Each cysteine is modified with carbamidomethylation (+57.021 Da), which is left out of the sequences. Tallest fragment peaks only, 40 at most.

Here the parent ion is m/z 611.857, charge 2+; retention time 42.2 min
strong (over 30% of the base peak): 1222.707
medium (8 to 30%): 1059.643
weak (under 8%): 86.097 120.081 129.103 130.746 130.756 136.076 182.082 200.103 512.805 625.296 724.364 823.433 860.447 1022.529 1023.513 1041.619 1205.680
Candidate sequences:
- YKRNPILRY - 90%
Modifications: none
Formula: C57H91N17O13
Calculated monoisotopic mass: 1221.6982 Da
Bonds covered: 2 of 8
What each peak is: 182.082 -> y1; 1059.643 -> y8; 1041.619 -> b8; 512.805 -> b8-NH3++; 1222.707 -> prec; 86.097 -> imm. L/I; 136.076 -> imm. Y

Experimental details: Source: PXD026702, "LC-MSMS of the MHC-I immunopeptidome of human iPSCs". Organism of origin: Homo sapiens. The study profiles MHC class I-presented peptides of human induced pluripotent stem cells to find pluripotency-associated peptides that could serve as shared tumor-specific antigens. Three iPSC lines were analysed either untreated or after interferon gamma treatment to raise MHC-I levels, each in two technical injections. Cell pellets lysed in detergent buffer, MHC-I complexes immunoprecipitated with W6/32 beads, acid-eluted, peptides desalted on C18 stage tips; nanoLC C18 (56 or 106 min gradient) on Q Exactive HF, positive mode, top-20 DDA. The peptides under study were measured in the absence of a protease digestion step. Measurements were performed with Q Exactive HF as the instrument.